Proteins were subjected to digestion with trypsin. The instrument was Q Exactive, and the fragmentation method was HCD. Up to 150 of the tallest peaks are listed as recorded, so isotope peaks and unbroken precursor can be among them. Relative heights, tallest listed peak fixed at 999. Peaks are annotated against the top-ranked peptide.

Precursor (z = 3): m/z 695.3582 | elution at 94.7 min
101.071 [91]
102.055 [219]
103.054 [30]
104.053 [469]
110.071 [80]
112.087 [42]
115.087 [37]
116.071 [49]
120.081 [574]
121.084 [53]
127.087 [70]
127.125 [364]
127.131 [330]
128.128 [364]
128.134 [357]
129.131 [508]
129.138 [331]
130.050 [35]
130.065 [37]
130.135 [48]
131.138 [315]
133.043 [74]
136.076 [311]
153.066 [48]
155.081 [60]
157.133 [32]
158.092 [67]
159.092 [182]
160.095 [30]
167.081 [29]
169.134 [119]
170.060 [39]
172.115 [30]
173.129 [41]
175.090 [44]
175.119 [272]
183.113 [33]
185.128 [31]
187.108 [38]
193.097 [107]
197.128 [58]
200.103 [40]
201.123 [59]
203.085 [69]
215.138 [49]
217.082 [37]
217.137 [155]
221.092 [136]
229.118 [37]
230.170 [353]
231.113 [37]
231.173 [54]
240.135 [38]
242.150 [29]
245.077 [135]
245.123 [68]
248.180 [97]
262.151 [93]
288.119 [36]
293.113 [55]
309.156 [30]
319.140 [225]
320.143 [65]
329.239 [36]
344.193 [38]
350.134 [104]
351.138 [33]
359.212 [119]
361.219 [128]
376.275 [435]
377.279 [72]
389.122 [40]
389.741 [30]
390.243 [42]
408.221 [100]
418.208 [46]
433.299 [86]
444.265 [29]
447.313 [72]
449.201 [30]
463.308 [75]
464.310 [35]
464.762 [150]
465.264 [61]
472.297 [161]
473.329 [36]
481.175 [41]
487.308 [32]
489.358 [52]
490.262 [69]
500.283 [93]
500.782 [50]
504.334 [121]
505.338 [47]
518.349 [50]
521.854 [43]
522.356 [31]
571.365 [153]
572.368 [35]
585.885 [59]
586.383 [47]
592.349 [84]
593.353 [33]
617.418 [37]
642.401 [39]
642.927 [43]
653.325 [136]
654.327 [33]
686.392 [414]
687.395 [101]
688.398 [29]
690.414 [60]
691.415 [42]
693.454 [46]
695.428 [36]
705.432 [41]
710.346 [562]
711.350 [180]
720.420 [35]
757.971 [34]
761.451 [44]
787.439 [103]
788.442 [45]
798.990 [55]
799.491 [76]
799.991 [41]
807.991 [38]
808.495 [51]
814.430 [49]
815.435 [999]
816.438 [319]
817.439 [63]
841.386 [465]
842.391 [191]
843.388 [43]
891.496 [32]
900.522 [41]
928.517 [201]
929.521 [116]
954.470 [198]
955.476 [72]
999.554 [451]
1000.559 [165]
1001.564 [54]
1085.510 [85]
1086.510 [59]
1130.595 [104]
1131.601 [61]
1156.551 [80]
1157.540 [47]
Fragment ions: 175.119 -> y1 +R, 262.151 -> y2 +S, 361.219 -> y3 +V, 490.262 -> y4 +E, 653.325 -> y5 +Y, 710.346 -> y6 +G, 841.386 -> y7 +M, 954.470 -> y8 +L, 1085.510 -> y9 +M, 1156.551 -> y10 +A, 359.212 -> b1 +[TMT6plex]-E, 472.297 -> b2 +L, 571.365 -> b3 +V, 686.392 -> b4 +D, 815.435 -> b5 +E, 928.517 -> b6 +I, 999.554 -> b7 +A, 1130.595 -> b8 +M, 158.092 -> y1-NH3, 245.123 -> y2-NH3, 344.193 -> y3-NH3, 787.439 -> a5, 900.522 -> a6, 157.133 -> IA-CO internal, 175.090 -> AM-CO internal, 185.128 -> IA internal, 187.108 -> VS internal, 193.097 -> GY-CO internal, 201.123 -> EV-CO internal, 203.085 -> AM internal, 217.082 -> DE-CO internal, 221.092 -> GY internal, 229.118 -> EV internal, 245.077 -> DE internal, 293.113 -> YE internal, 350.134 -> GYE internal, 449.201 -> GYEV internal, 481.175 -> MGYE internal, 102.055 -> immonium E, 104.053 -> immonium M, 112.087 -> immonium R-NH3, 136.076 -> immonium Y, 230.170 -> tag ion, 127.125 -> reporter ion, 127.131 -> reporter ion, 128.128 -> reporter ion, 128.134 -> reporter ion, 129.131 -> reporter ion, 129.138 -> reporter ion, 130.135 -> reporter ion, 131.138 -> reporter ion, 231.173 -> tag ion iso1, 351.138 -> GYE internal iso1, 572.368 -> b3 iso1, 654.327 -> y5 iso1, 687.395 -> b4 iso1, 688.398 -> b4 iso2, 711.350 -> y6 iso1, 788.442 -> a5 iso1, 816.438 -> b5 iso1, 817.439 -> b5 iso2, 842.391 -> y7 iso1, 843.388 -> y7 iso2, 929.521 -> b6 iso1, 955.476 -> y8 iso1, 1000.559 -> b7 iso1, 1001.564 -> b7 iso2, 1086.510 -> y9 iso1, 1131.601 -> b8 iso1
Interpretation: [TMT6plex]-ELVDEIAMLMGYEVSR (99%)
Mods: a TMT 6/10/11-plex tag on the N-terminus; Formula: C88[13C]4H151N20[15N]O29S2; Error: -0.2 ppm; Share of listed intensity explained: 68%; Backbone bonds with an ion: 15 of 15; Measured neutral mass: 2083.053 Da; Residues whose order the peaks leave open: none